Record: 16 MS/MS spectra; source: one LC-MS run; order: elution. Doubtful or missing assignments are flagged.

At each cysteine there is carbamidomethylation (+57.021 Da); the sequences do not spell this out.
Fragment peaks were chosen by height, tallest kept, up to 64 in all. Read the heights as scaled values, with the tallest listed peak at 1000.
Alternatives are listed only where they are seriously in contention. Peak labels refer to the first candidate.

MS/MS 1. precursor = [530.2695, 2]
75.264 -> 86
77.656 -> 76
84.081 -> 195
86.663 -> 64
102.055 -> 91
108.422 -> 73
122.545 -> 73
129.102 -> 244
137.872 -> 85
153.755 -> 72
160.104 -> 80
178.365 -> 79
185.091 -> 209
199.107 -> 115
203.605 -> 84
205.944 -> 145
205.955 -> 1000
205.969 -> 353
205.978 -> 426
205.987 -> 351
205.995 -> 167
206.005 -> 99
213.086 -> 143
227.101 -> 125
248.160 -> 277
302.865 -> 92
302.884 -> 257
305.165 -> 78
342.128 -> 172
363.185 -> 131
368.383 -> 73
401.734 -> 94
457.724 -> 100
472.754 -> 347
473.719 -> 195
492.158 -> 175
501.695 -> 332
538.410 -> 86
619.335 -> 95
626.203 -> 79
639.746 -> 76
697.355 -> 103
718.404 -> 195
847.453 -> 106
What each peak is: 248.160 [y2 +TK] | 363.185 [y3 +D] | 619.335 [y5 +QK] | 718.404 [y6 +V] | 847.453 [y7 +E] | 472.754 [y8++ +P] | 213.086 [b2 +DP] | 342.128 [b3 +E] | 697.355 [b6 +VQK] | 129.102 [y1-H2O] | 185.091 [a2] | 84.081 [K-NH3 immonium] | 102.055 [E immonium]
Putative IDs:
#1 DPEVQKDTK [high, 99%]
Modifications: none
Calculated mass: 1058.5244 Da

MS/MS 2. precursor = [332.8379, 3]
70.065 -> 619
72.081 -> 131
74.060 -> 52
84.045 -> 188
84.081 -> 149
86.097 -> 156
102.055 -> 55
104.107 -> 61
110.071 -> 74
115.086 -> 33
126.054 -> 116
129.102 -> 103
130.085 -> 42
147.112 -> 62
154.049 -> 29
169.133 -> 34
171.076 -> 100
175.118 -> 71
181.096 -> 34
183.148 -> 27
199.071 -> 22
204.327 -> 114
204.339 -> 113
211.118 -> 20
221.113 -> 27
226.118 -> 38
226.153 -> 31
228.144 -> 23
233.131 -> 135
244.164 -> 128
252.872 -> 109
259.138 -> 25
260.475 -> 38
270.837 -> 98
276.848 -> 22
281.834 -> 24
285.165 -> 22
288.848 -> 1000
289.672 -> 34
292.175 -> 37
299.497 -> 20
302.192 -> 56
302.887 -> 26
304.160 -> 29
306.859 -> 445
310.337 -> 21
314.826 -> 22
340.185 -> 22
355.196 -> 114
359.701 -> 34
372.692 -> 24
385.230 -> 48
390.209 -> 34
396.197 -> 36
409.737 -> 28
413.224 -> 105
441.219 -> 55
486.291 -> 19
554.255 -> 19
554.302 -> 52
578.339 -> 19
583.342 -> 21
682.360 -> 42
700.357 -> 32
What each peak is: 175.118 [y1 +R] | 304.160 [y2 +E] | 441.219 [y3 +H] | 221.113 [y3++] | 554.302 [y4 +L] | 682.360 [y5 +Q] | 390.209 [y6++ +P] | 260.475 [y6+++] | 199.071 [b2-H2O] | 102.055 [a1] | 70.065 [P immonium] | 84.045 [E-H2O immonium] | 86.097 [L/I immonium] | 110.071 [H immonium]
Putative IDs:
#1 ESPQLHER with an M+1 precursor [fairly high, 85%]
Modifications: none
Calculated mass: 994.4832 Da

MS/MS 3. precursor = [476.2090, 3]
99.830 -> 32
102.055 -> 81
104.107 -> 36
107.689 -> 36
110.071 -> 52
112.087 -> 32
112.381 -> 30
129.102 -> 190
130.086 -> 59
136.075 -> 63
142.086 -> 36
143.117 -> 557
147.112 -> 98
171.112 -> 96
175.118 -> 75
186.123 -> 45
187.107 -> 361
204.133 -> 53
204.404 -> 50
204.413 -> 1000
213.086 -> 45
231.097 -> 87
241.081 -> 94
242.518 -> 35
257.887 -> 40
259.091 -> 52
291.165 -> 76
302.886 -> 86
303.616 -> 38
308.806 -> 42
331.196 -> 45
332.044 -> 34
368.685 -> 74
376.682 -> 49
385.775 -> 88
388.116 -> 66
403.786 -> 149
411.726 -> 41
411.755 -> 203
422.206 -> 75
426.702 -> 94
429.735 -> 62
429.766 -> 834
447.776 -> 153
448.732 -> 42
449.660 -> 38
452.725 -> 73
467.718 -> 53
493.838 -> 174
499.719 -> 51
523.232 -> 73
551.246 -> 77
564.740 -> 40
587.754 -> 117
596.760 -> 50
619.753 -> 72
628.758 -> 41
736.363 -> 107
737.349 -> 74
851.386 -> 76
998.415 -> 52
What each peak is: 147.112 [y1 +K] | 204.133 [y2 +G] | 291.165 [y3 +S] | 422.206 [y4 +M] | 551.246 [y5 +E] | 736.363 [y7 +GK] | 368.685 [y7++] | 851.386 [y8 +N(deam)] | 998.415 [y9 +M(ox)] | 499.719 [y9++] | 628.758 [y11++ +EE] | 171.112 [b2 +AV] | 129.102 [y1-H2O] | 130.086 [y1-NH3] | 186.123 [y2-H2O] | 187.107 [y2-NH3] | 467.718 [y9-CH4SO++] | 596.760 [y11-CH4SO++] | 619.753 [y11-H2O++] | 143.117 [a2] | 102.055 [E immonium]
Putative IDs:
#1 AVEEM(ox)N(deam)GKEMSGK [high, 99%]
Modifications: oxidation on M5 and deamidation on N6
Calculated mass: 1425.6116 Da

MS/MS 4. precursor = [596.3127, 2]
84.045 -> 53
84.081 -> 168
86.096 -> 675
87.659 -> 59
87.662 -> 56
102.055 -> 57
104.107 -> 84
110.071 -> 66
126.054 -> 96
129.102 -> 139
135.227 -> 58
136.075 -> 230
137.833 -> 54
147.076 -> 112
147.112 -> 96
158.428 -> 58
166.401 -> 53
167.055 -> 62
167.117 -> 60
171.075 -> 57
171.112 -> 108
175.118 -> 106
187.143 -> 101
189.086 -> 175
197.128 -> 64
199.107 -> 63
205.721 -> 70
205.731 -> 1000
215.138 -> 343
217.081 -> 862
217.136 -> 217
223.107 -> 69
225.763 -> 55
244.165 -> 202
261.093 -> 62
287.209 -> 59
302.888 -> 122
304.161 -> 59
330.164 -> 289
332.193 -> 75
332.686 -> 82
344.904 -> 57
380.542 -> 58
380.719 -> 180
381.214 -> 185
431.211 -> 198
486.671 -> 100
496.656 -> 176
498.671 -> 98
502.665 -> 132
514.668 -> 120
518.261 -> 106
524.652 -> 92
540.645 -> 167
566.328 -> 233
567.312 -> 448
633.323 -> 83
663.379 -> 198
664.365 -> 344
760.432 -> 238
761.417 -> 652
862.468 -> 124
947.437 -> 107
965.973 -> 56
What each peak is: 147.112 [y1 +K] | 244.165 [y2 +P] | 567.312 [y5 +PPQ(deam)] | 664.365 [y6 +P] | 332.686 [y6++] | 761.417 [y7 +P] | 381.214 [y7++] | 862.468 [y8 +T] | 217.081 [b2 +SE] | 330.164 [b3 +I] | 431.211 [b4 +T] | 129.102 [y1-H2O] | 189.086 [a2] | 171.112 [internal TP-CO] | 187.143 [internal IT-CO] | 197.128 [internal IT-H2O] | 199.107 [internal TP] | 215.138 [internal IT] | 518.261 [internal PPPPQ(deam)] | 84.045 [E-H2O immonium] | 84.081 [K-NH3 immonium] | 86.096 [L/I immonium] | 102.055 [E immonium]
Putative IDs:
#1 SEITPPPPQ(deam)PK [fairly high, 90%]
Modifications: deamidation on Q9
Calculated mass: 1190.6183 Da

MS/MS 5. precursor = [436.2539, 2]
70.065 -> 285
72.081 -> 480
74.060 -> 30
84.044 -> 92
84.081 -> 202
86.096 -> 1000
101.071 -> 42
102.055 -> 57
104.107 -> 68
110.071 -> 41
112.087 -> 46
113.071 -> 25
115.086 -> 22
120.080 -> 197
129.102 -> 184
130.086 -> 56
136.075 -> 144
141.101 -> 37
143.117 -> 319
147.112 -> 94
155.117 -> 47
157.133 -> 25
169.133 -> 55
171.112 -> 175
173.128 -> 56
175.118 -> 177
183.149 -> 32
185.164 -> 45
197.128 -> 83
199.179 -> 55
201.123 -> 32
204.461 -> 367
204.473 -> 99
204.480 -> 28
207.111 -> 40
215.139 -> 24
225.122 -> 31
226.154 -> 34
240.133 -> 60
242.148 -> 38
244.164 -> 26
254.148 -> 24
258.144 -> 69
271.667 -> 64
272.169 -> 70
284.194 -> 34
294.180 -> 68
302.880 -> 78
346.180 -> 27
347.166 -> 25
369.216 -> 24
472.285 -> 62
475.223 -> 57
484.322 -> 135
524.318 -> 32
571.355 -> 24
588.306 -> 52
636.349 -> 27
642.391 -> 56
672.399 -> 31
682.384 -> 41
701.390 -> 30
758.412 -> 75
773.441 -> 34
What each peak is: 175.118 [y1 +R] | 346.180 [y3 +GN] | 475.223 [y4 +Q(deam)] | 588.306 [y5 +I] | 701.390 [y6 +L] | 758.412 [y7 +G] | 171.112 [b2 +IG] | 284.194 [b3 +L] | 143.117 [a2] | 86.096 [L/I immonium] | 112.087 [R-NH3 immonium]
Putative IDs:
#1 IGLIQ(deam)GNR [low, 45%]
#2 IGLIQGN(deam)R [very low, 35%]
The peaks do not settle the modification site.

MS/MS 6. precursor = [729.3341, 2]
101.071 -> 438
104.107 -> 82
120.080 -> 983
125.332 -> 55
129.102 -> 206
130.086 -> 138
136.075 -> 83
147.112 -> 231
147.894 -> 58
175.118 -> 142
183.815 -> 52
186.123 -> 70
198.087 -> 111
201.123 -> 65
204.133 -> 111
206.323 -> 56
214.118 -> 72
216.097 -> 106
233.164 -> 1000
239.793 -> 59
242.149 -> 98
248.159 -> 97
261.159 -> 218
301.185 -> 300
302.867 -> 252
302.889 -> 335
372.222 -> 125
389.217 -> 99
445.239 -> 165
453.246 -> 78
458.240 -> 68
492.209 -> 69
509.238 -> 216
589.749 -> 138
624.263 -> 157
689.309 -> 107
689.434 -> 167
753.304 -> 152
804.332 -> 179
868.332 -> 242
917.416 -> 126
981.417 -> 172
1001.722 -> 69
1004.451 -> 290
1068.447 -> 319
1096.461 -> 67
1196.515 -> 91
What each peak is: 147.112 [y1 +K] | 248.159 [y2 +T] | 509.238 [y4 +NM(ox)] | 624.263 [y5 +D] | 753.304 [y6 +E] | 868.332 [y7 +D] | 981.417 [y8 +L] | 1068.447 [y9 +S] | 1196.515 [y10 +Q] | 261.159 [b2 +FL] | 389.217 [b3 +Q] | 129.102 [y1-H2O] | 130.086 [y1-NH3] | 445.239 [y4-CH4SO] | 492.209 [y4-NH3] | 689.309 [y6-CH4SO] | 804.332 [y7-CH4SO] | 917.416 [y8-CH4SO] | 1004.451 [y9-CH4SO] | 589.749 [y10-H2O++] | 458.240 [b4-H2O] | 233.164 [a2] | 198.087 [internal QS-H2O] | 201.123 [internal SL] | 216.097 [internal QS] | 242.149 [internal LQ] | 101.071 [Q immonium] | 120.080 [F immonium]
Putative IDs:
#1 FLQSLDEDNM(ox)TK with an M+1 precursor [high, 99%]
Modifications: oxidation on M10
Calculated mass: 1455.6552 Da

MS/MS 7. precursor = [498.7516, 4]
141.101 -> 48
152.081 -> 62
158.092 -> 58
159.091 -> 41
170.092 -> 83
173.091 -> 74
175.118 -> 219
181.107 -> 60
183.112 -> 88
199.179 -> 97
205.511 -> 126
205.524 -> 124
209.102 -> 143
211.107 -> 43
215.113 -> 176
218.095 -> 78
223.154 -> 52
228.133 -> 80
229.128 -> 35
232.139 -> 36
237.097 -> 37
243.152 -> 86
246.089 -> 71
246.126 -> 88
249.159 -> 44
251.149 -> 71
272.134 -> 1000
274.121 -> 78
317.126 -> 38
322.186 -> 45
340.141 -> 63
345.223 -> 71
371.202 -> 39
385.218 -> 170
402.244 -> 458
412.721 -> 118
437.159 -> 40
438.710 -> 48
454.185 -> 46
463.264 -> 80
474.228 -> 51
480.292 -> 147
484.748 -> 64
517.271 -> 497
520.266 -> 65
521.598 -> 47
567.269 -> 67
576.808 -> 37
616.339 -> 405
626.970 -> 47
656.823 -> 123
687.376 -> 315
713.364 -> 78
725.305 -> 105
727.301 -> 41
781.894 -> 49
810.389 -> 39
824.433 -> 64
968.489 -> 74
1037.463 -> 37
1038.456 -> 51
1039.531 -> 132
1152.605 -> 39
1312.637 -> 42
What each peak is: 175.118 [y1 +R] | 345.223 [y3 +VA] | 402.244 [y4 +G] | 517.271 [y5 +N(deam)] | 616.339 [y6 +V] | 687.376 [y7 +A] | 824.433 [y8 +H] | 412.721 [y8++] | 968.489 [y10 +GS] | 484.748 [y10++] | 1039.531 [y11 +A] | 520.266 [y11++] | 1152.605 [y12 +I] | 576.808 [y12++] | 1312.637 [y13 +C] | 656.823 [y13++] | 713.364 [y14++ +L] | 781.894 [y15++ +H] | 521.598 [y15+++] | 626.970 [y18+++ +NMA] | 228.133 [b2 +IN] | 567.269 [b5 +MAH] | 158.092 [y1-NH3] | 229.128 [y2-NH3] | 385.218 [y4-NH3] | 211.107 [b2-NH3] | 181.107 [internal AH-CO] | 209.102 [internal AH] | 218.095 [internal NM-CO] | 223.154 [internal HL-CO] | 246.089 [internal NM] | 246.126 [internal LC-CO] | 251.149 [internal HL] | 274.121 [internal LC] | 317.126 [internal NMA] | 322.186 [internal AHL] | 340.141 [internal MAH] | 454.185 [internal NMAH]
Putative IDs:
#1 INMAHLCIAGSHAVN(deam)GVAR [high, 99%]
Modifications: deamidation on N15
Calculated mass: 1990.9829 Da

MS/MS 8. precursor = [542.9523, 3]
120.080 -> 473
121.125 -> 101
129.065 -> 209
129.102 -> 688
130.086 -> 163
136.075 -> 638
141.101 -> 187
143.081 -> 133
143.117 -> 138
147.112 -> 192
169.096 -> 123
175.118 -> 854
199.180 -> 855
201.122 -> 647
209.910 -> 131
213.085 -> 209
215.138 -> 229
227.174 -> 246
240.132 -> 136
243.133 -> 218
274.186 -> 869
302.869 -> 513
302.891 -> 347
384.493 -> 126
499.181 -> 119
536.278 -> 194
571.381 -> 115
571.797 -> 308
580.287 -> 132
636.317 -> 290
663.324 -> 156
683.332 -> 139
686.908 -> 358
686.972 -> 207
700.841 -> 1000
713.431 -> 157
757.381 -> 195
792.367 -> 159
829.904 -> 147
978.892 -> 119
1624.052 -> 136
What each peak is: 175.118 [y1 +R] | 274.186 [y2 +V] | 536.278 [y10++] | 571.797 [y11++ +A] | 700.841 [y13++ +EE] | 757.381 [y14++ +I] | 227.174 [b2 +II] | 199.180 [a2] | 240.132 [internal APA]
Putative IDs:
#1 IIEEAPAPGINPEVR plus a sodium ion in place of a proton (+21.982 Da), site not determined [fairly high, 90%]

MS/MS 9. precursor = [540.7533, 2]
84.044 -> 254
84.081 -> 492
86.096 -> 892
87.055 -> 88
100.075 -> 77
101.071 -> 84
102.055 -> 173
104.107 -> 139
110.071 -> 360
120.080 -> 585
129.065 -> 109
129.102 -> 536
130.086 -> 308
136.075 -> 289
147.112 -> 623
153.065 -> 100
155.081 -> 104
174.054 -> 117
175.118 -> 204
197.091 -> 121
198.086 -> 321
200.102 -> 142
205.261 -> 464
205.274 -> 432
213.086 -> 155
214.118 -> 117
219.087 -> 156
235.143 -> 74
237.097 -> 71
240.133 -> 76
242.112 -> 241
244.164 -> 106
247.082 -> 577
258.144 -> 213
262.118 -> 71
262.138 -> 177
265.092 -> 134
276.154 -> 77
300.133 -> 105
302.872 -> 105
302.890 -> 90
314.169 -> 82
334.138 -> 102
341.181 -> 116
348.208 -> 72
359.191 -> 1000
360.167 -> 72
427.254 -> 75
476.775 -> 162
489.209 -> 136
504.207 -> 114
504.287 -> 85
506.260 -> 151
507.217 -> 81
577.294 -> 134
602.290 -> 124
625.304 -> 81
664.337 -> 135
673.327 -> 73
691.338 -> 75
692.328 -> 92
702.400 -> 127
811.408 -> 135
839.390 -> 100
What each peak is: 147.112 [y1 +K] | 262.138 [y2 +D] | 359.191 [y3 +P] | 506.260 [y4 +F] | 577.294 [y5 +A] | 692.328 [y6 +D] | 839.390 [y7 +F] | 242.112 [b2 +(+26)-TN] | 504.207 [b4 +FD] | 129.102 [y1-H2O] | 130.086 [y1-NH3] | 341.181 [y3-H2O] | 100.075 [a1] | 214.118 [a2] | 334.138 [internal FDA] | 84.081 [K-NH3 immonium] | 87.055 [N immonium] | 120.080 [F immonium]
Putative IDs:
#1 (+26)-TNFDAFPDK [fairly high, 90%]
Modifications: an acetaldehyde adduct on the N-terminus
Calculated mass: 1079.4924 Da

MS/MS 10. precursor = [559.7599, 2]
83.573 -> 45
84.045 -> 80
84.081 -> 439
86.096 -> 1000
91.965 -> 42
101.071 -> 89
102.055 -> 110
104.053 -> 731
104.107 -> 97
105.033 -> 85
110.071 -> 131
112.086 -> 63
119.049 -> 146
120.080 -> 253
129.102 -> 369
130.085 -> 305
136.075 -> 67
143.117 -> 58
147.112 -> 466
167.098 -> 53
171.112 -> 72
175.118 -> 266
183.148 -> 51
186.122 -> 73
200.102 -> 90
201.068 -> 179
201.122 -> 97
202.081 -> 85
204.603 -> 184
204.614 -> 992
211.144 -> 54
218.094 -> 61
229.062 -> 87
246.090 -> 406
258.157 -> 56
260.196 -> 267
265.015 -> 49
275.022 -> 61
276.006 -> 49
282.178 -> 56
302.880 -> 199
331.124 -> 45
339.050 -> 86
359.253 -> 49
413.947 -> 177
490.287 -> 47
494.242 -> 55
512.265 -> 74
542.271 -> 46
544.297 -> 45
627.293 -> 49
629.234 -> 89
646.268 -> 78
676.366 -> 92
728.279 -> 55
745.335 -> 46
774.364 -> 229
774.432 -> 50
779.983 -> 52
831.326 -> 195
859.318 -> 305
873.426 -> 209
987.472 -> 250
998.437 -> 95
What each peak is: 147.112 [y1 +K] | 260.196 [y2 +L] | 490.287 [y4 +TE] | 627.293 [y5 +D(na)] | 774.364 [y6 +F] | 873.426 [y7 +V] | 987.472 [y8 +N] | 494.242 [y8++] | 246.090 [b2 +MN] | 629.234 [b5 +VFD(na)] | 859.318 [b7 +TE] | 129.102 [y1-H2O] | 130.085 [y1-NH3] | 229.062 [b2-NH3] | 218.094 [a2] | 831.326 [a7] | 84.045 [E-H2O immonium] | 84.081 [K-NH3 immonium] | 86.096 [L/I immonium] | 102.055 [E immonium] | 104.053 [M immonium] | 120.080 [F immonium]
Putative IDs:
#1 MNVFDTELK with a sodium ion in place of a proton (+21.982 Da); the site is not settled [fairly high, 90%]

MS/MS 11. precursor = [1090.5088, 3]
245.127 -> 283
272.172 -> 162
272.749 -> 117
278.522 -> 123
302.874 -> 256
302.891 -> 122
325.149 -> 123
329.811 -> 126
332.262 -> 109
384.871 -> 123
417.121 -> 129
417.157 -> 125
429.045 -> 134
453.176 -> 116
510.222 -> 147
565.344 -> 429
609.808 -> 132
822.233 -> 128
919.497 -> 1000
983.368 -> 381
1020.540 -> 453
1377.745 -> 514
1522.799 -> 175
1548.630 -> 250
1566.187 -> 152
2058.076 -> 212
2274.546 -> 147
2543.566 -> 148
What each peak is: 272.172 [y2 +PR] | 565.344 [y5 +PPV] | 919.497 [y8 +PEQ] | 1020.540 [y9 +T] | 1377.745 [y12 +PFL] | 453.176 [b4] | 1548.630 [b15] | 245.127 [internal PF]
Putative IDs:
#1 FSM(ox)AIPSHEDSGSGEPTGSPFLTPEQPPVPR with an M+2 precursor [low, 60%]

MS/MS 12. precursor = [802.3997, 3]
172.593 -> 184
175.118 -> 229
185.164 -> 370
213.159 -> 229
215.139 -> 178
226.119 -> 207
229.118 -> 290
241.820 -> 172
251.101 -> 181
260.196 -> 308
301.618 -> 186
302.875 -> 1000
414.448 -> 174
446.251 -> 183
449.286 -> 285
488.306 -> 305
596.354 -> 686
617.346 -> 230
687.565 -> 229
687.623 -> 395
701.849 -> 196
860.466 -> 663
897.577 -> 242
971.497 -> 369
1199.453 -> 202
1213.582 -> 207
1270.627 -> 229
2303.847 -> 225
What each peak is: 260.196 [y2 +LK] | 488.306 [y4 +EV] | 617.346 [y5 +E] | 860.466 [y8 +GSV] | 213.159 [b2 +VL] | 449.286 [b4 +VH] | 596.354 [b5 +F] | 971.497 [y9-NH3] | 185.164 [a2] | 229.118 [internal VE] | 251.101 [internal SY]
Putative IDs:
#1 VLVHFPPGDSYGM(ox)QGSVEEVLK with an M+1 precursor [low, 60%]
#2 VLVHFPP(ox)GDSYGMQGSVEEVLK with an M+1 precursor [very low, 25%]
The peaks do not settle the modification site.

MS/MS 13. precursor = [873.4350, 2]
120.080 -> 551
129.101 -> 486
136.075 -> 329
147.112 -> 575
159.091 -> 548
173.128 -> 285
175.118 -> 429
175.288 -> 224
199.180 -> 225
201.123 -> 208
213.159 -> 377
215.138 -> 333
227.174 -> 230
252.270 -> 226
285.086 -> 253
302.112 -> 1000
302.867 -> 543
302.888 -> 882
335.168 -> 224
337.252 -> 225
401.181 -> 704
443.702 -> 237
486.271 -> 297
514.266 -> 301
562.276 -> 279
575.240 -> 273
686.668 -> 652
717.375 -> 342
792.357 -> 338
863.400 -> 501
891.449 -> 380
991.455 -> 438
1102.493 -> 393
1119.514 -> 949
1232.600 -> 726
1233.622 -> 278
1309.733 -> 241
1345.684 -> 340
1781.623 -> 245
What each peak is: 175.118 [y1 +R] | 562.276 [y4 +CLN] | 792.357 [y6 +TQ(deam)] | 863.400 [y7 +A] | 991.455 [y8 +Q] | 1119.514 [y9 +Q] | 1232.600 [y10 +I] | 1345.684 [y11 +L] | 302.112 [b2 +WD] | 401.181 [b3 +V] | 514.266 [b4 +L] | 1102.493 [y9-NH3] | 486.271 [a4] | 199.180 [internal LI-CO] | 213.159 [internal VL] | 227.174 [internal LI] | 159.091 [W immonium]
Putative IDs:
#1 WDVLIQQATQ(deam)CLNR [fairly high, 85%]
#2 WDVLIQQATQCLN(deam)R [very low, 10%]
The peaks do not settle the modification site.
Modifications: deamidation on Q10
Calculated mass: 1744.8567 Da

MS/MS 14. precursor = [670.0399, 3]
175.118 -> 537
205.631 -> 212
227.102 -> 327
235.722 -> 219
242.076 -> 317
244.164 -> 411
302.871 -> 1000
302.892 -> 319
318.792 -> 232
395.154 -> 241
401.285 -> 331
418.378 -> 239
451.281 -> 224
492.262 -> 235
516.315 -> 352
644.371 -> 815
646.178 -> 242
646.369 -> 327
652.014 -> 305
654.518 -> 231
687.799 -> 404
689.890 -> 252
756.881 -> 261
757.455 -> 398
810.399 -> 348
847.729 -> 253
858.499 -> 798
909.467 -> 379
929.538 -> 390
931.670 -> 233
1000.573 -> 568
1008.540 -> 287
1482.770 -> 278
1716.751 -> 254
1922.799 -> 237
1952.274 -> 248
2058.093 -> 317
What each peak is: 175.118 [y1 +R] | 401.285 [y3 +II] | 516.315 [y4 +D] | 644.371 [y5 +Q] | 757.455 [y6 +L] | 858.499 [y7 +T] | 929.538 [y8 +A] | 1000.573 [y9 +A] | 810.399 [b6] | 909.467 [b7 +V] | 1008.540 [b8 +V]
Putative IDs:
#1 LKQ(deam)EYFVVAATLQDIIR [fairly high, 90%]
Modifications: deamidation on Q3
Calculated mass: 2007.1041 Da

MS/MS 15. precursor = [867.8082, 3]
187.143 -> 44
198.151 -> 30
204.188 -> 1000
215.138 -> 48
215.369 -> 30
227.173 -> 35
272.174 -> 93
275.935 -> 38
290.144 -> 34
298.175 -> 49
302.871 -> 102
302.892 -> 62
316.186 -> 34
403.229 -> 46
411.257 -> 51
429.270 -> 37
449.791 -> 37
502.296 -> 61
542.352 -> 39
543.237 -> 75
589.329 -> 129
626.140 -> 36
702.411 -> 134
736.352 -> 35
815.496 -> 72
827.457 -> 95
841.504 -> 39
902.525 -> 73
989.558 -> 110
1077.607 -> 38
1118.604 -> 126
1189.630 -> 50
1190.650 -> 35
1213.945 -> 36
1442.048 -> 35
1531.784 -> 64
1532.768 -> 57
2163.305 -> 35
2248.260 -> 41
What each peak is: 290.144 [y2 +DR] | 403.229 [y3 +L] | 502.296 [y4 +V] | 589.329 [y5 +S] | 702.411 [y6 +L] | 815.496 [y7 +L] | 902.525 [y8 +S] | 989.558 [y9 +S] | 1118.604 [y10 +E] | 1189.630 [y11 +A] | 1531.784 [y15] | 215.138 [b2 +TL] | 316.186 [b3 +T] | 429.270 [b4 +L] | 542.352 [b5 +L] | 841.504 [b8 +AEV] | 298.175 [b3-H2O] | 411.257 [b4-H2O] | 187.143 [a2] | 543.237 [internal PGSTAE]
Putative IDs:
#1 TLTLLAEVVEPGSTAESSLLSVLDR with an M+1 precursor [high, 99%]
Modifications: none
Calculated mass: 2599.3956 Da

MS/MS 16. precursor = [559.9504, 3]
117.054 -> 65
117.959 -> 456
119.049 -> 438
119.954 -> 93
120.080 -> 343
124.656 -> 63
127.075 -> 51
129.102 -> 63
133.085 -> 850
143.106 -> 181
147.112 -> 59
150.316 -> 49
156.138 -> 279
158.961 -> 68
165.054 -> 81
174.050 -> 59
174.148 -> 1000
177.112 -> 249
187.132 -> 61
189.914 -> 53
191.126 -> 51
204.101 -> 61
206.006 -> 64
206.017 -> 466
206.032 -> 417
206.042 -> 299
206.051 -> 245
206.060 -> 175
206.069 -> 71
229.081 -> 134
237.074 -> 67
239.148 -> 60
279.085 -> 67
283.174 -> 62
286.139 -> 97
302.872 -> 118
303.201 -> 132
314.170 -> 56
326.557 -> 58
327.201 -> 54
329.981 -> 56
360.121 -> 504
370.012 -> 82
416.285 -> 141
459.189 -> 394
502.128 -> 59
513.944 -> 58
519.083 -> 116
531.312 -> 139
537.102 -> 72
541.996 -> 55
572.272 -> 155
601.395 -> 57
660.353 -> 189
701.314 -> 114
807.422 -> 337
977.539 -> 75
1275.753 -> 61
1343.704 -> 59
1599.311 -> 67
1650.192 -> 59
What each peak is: 147.112 [y1 +K] | 303.201 [y3 +GV] | 416.285 [y4 +L] | 531.312 [y5 +D] | 660.353 [y6 +E] | 807.422 [y7 +F] | 229.081 [b2 +(ac)-AD] | 360.121 [b3 +M] | 459.189 [b4 +V] | 572.272 [b5 +I] | 701.314 [b6 +E] | 129.102 [y1-H2O] | 286.139 [internal DLG] | 314.170 [internal IEA] | 120.080 [F immonium]
Putative IDs:
#1 (ac)-ADMVIEAVFEDLGVK [fairly high, 90%]
Modifications: acetylation on the N-terminus
Calculated mass: 1676.8331 Da

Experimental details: Derived from Mus musculus. Sample details: genotype: wild type; treatment: anti-DBT antibody pull-down. Proteolysis was carried out with trypsin. Data were collected with HCD fragmentation on Q Exactive.